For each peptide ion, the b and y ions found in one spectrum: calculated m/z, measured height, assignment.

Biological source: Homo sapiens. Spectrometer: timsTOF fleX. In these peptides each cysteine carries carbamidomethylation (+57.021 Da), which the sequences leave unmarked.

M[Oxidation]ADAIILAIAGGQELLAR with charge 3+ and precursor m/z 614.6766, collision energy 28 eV
246.156 46 y2 / 334.107 70 b3 / 359.240 41 y3
365.216 78 y6++ / 405.144 29 b4 / 518.228 52 b5
549.817 54 y11++ / 601.367 62 y5 / 631.312 54 b6
729.425 40 y6 / 744.396 59 b7 / 786.447 44 y7
815.433 98 b8 / 843.468 100 y8 / 914.505 43 y9
928.517 28 b9 / 999.554 28 b10 / 1098.627 40 y11

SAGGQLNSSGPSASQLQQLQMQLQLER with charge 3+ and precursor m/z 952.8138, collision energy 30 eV
304.162 95 y2 / 417.246 66 y3 / 514.262 76 b6
545.304 10 y4 / 628.305 72 b7 / 643.848 10 y10++
786.447 79 y6 / 802.369 50 b9 / 871.965 76 y14++
907.483 100 y15++ / 917.487 37 y7 / 999.526 73 y17++
1043.475 24 b12 / 1114.512 36 b13 / 1158.630 63 y9

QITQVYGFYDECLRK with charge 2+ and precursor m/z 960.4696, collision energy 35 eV
570.325 66 b5 / 705.371 100 y5 / 733.388 82 b6
1187.551 54 y9 / 1350.615 88 y10

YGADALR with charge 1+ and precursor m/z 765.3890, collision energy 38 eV
359.240 100 y3 / 407.156 62 b4 / 474.267 63 y4
478.193 43 b5 / 591.277 71 b6

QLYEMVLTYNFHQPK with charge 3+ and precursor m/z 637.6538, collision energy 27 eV
242.150 55 b2 / 244.166 21 y2 / 372.224 55 y3
405.213 40 b3 / 467.233 29 y7++ / 509.283 40 y4
517.756 66 y8++ / 534.256 40 b4 / 574.298 66 y9++
623.833 61 y10++ / 656.352 100 y5 / 689.353 65 y11++
753.874 46 y12++ / 764.365 94 b6 / 770.394 43 y6
834.398 56 b13++ / 835.406 86 y13++ / 877.449 42 b7
882.924 42 b14++ / 891.948 37 y14++ / 933.458 17 y7
1034.505 39 y8 / 1147.589 32 y9

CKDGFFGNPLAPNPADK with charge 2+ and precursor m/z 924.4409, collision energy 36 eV
430.230 90 y4 / 461.181 100 b4 / 608.250 63 b5
641.325 78 y6 / 712.362 70 y7 / 755.318 93 b6
812.340 55 b7 / 922.499 13 y9 / 926.383 13 b8
1136.519 51 b10 / 1207.556 84 b11 / 1240.632 75 y12

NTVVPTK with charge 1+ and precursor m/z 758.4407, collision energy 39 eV
315.166 29 b3 / 345.213 100 y3 / 414.235 48 b4
444.282 54 y4 / 543.350 21 y5 / 612.335 45 b6

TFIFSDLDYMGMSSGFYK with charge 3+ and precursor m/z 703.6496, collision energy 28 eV
362.207 80 b3 / 509.276 68 b4 / 601.298 80 y5
688.330 30 y6 / 876.392 76 y8 / 939.446 100 b8
1007.432 79 y9 / 1102.509 11 b9 / 1233.550 24 b10

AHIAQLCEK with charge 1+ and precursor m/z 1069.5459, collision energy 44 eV
521.283 28 b5 / 549.270 59 y4 / 634.367 97 b6
748.366 100 y6 / 923.440 83 b8

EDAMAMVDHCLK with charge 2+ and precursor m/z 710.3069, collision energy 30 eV
316.114 22 b3 / 447.154 41 b4 / 518.192 60 b5
557.286 50 y4 / 649.232 34 b6 / 672.313 41 y5
748.300 69 b7 / 771.382 77 y6 / 902.422 38 y7
973.459 35 y8 / 1104.500 100 y9 / 1175.537 33 y10
1273.501 33 b11

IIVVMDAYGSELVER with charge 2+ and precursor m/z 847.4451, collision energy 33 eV
304.162 36 y2 / 326.244 76 b3 / 403.230 56 y3
425.312 43 b4 / 516.314 94 y4 / 556.353 71 b5
645.357 53 y5 / 671.380 46 b6 / 732.389 34 y6
742.417 47 b7 / 789.410 66 y7 / 905.480 30 b8
952.473 100 y8 / 962.502 62 b9 / 1023.511 35 y9
1049.534 7 b10 / 1138.537 42 y10 / 1269.578 53 y11
1291.660 41 b12 / 1368.646 34 y12 / 1467.715 27 y13

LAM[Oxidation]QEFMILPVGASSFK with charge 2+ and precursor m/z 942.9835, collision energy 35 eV
460.222 88 b4 / 589.265 79 b5 / 596.304 88 y6
695.372 94 y7 / 736.333 94 b6 / 792.425 76 y8
867.374 90 b7 / 905.509 91 y9 / 980.458 68 b8
1018.593 72 y10 / 1093.542 53 b9 / 1149.634 76 y11
1289.663 79 b11 / 1296.702 69 y12 / 1417.722 100 b13

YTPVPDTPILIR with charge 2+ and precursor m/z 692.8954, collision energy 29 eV
265.118 28 b2 / 362.171 42 b3 / 461.239 69 b4
611.424 47 y5 / 712.472 19 y6 / 774.367 63 b7
827.499 30 y7 / 924.551 100 y8 / 1023.620 18 y9
1120.672 31 y10

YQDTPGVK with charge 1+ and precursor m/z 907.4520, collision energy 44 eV
303.203 61 y3 / 400.255 100 y4 / 501.303 55 y5
616.330 34 y6 / 662.278 45 b6 / 761.346 35 b7